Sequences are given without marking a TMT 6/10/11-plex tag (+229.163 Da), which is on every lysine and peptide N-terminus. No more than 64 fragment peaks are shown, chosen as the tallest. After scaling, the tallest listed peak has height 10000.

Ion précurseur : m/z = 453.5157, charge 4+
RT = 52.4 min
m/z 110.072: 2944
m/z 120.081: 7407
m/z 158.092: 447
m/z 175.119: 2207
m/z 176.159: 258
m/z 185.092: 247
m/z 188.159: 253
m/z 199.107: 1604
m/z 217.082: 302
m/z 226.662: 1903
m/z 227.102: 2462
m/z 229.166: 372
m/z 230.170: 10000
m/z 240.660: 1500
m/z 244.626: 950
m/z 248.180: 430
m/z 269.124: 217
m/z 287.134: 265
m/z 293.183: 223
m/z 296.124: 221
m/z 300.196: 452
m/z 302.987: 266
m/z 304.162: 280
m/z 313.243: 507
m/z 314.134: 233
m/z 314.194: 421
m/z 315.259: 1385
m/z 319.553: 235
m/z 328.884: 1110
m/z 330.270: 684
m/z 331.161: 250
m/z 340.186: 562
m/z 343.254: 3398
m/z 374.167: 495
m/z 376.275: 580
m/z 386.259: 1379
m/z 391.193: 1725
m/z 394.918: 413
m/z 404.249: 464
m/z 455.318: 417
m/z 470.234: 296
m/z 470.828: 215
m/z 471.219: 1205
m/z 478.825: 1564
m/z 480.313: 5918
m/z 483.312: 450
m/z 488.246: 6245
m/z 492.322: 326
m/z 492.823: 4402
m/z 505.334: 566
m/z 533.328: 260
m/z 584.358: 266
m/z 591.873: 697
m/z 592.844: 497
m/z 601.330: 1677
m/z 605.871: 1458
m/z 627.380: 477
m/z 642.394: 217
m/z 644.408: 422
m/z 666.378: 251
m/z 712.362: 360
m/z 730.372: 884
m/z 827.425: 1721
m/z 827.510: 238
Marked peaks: 175.119 (y1 +R), 304.162 (y2 +E), 391.193 (y3 +S), 488.246 (y4 +P), 244.626 (y4^2), 601.330 (y5 +L), 730.372 (y6 +E), 827.425 (y7 +P), 592.844 (y8^2 +K), 666.378 (y9^2 +F), 343.254 (b1 +I), 480.313 (b2 +H), 240.660 (b2^2), 627.380 (b3 +F), 314.194 (b3^2), 492.823 (b4^2 +K), 328.884 (b4^3), 605.871 (b6^2 +PE), 404.249 (b6^3), 158.092 (y1-NH3), 287.134 (y2-NH3), 374.167 (y3-NH3), 470.234 (y4-H2O), 471.219 (y4-NH3), 712.362 (y6-H2O), 315.259 (a1), 185.092 (int. PS), 199.107 (int. PE-CO), 217.082 (int. SE), 227.102 (int. PE), 296.124 (int. PSE-H2O), 314.134 (int. PSE), 340.186 (int. PEL), 455.318 (int. KP), 505.334 (int. FK), 584.358 (int. KPE), 642.394 (int. HFK), 110.072 (imm(H)), 120.081 (imm(F)), 230.170 (whole tag)
Assignment: IHFKPELPSER
Probability correct: 99%
Also possible: none
PTMs: only the fixed ones | Formula: C78[13C]8H137N19[15N]2O21 | Calculated monoisotopic mass: 1810.0507 Da | Precursor error: -9.4 ppm | From protein: Amine oxidase [flavin-containing] A (MAOA, Q5NU32) | Residues: 281-291 | Protein's organism: Equus caballus | Neutral mass: 1810.034 Da

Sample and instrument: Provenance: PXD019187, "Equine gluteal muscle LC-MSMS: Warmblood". The sample derives from Equus caballus. Sample conditions: strain: Warmblood; material: gluteus medius muscle; mixed groups: myofibrillar myopathy and control horses in one TMT10 set; extract: RIPA buffer protein extract, tryptic peptides. Proteolysis: trypsin. Data acquired on Q Exactive HF.